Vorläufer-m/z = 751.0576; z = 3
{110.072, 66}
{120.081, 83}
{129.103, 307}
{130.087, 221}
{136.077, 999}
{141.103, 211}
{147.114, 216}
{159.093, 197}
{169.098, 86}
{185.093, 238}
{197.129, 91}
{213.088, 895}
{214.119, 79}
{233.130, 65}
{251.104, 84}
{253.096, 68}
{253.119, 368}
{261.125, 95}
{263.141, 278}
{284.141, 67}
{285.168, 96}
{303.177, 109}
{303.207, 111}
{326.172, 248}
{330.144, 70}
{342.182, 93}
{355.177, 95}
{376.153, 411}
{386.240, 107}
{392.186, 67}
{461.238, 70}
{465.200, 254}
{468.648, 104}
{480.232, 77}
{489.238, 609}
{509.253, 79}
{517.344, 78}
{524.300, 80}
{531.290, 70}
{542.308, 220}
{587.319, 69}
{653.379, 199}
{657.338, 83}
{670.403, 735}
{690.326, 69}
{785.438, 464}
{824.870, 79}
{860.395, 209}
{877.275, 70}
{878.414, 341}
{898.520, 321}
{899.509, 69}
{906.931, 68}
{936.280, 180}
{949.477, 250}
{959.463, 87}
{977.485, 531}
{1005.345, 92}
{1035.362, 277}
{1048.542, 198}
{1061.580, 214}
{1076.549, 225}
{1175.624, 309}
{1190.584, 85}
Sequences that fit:
- EFRQETSVVNYIDQRPAAK - 0.99
Mods: none
Elemental formula: C98H155N29O32
Intensity explained: 56%
Bond coverage: 10 of 18
Protein's organism: Homo sapiens
Neutral mass: 2250.151 Da
Order not fixed by the main ion series: E1-E5, T6-S7, Q14-R15, P16-A18
Peak labels: 120.081 is immonium F | 129.103 is y1-H2O | 130.087 is y1-NH3 | 136.077 is immonium Y | 141.103 is int PA-CO | 147.114 is y1 | 169.098 is int PA | 214.119 is int VN | 285.168 is int RQ | 386.240 is y4 | 392.186 is int YID | 480.232 is b8-H2O^2 | 489.238 is b8^2 | 531.290 is y9^2 | 653.379 is y6-NH3 | 670.403 is y6 | 690.326 is b5 | 785.438 is y7 | 860.395 is b7-H2O | 878.414 is b7 | 898.520 is y8 | 949.477 is a8 | 959.463 is b8-H2O | 977.485 is b8 | 1061.580 is y9 | 1076.549 is b9 | 1175.624 is y10 | 1190.584 is b10

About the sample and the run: The sample was prepared from Homo sapiens. Fragmentation: HCD.